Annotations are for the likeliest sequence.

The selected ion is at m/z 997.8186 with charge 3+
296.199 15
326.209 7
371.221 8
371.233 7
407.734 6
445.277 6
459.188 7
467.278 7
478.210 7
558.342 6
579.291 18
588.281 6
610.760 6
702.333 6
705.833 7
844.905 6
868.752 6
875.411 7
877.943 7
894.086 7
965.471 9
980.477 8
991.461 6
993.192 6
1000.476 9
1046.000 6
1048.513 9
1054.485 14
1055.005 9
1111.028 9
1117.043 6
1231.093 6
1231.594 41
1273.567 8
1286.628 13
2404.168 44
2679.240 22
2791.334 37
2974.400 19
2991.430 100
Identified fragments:
- y(10)(2+), 579.291
- y(23), 2404.168
- y(24)(2+) +G, 1231.093
- y(27) +IGC(cam), 2791.334
- b(4), 371.233
- b(6) +C(cam)G, 588.281
- b(10), 1048.513
- b(3)-H2O, 296.199
- precursor, 2991.430
Peptide: VTIGC(cam)GPSIYNADASTVAGTQDSELHTVK
Confidence in the match: 60%
Neutral mass: 2990.434 Da

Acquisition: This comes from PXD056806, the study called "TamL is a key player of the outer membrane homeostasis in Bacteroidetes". Organism of origin: Flavobacterium johnsoniae. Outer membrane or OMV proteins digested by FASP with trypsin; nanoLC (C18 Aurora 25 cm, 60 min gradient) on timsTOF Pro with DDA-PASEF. Experimental condition: medium: CYE medium. Enzymatic digestion was performed using trypsin. Measurements were performed with timsTOF Pro as the instrument.